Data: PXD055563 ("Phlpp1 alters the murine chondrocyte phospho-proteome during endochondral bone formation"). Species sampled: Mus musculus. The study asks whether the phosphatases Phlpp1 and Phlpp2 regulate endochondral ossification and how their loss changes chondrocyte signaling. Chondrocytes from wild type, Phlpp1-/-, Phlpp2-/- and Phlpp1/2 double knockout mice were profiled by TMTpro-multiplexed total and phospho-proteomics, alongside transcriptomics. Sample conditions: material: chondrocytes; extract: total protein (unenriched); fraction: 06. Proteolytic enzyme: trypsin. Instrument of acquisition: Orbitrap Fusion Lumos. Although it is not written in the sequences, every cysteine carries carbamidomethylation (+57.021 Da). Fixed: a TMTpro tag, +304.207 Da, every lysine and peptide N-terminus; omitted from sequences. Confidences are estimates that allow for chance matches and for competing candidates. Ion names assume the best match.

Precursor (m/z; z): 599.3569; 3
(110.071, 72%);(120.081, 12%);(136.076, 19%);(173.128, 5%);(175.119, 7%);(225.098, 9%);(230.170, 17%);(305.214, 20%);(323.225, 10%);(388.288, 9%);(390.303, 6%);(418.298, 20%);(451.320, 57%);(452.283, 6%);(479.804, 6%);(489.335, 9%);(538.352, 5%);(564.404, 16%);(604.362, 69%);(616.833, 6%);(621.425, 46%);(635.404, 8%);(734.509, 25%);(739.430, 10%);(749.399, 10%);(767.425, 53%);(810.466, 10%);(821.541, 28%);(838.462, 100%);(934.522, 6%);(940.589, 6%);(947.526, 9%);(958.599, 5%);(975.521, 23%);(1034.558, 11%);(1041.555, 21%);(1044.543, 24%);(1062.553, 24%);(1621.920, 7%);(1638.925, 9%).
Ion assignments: y1 +K = 451.320; y2 +L = 564.404; y3 +G = 621.425; y4 +L = 734.509; y5 +S = 821.541; y6 +H = 958.599; y6++ = 479.804; b1 +L = 418.298; b2 +A = 489.335; b3 +D = 604.362; b4 +Y = 767.425; b5 +A = 838.462; b6 +H = 975.521; b7 +S = 1062.553; b9++ +LG = 616.833; y6-H2O = 940.589; b7-H2O = 1044.543; a1 = 390.303; a4 = 739.430; a5 = 810.466; a6 = 947.526; a7 = 1034.558; internal HS = 225.098; Imm-H = 110.071; Imm-Y = 136.076; tag ion = 305.214
Putative peptide: LADYAHSLGLK
Posterior probability: 99%
Modifications: only the fixed ones
Monoisotopic mass: 1795.0489 Da
Intensity explained: 84%
Bond coverage: 10 of 10
Protein match: Alpha-N-acetylgalactosaminidase (Naga, Q9QWR8)
Order not fixed by the main ion series: none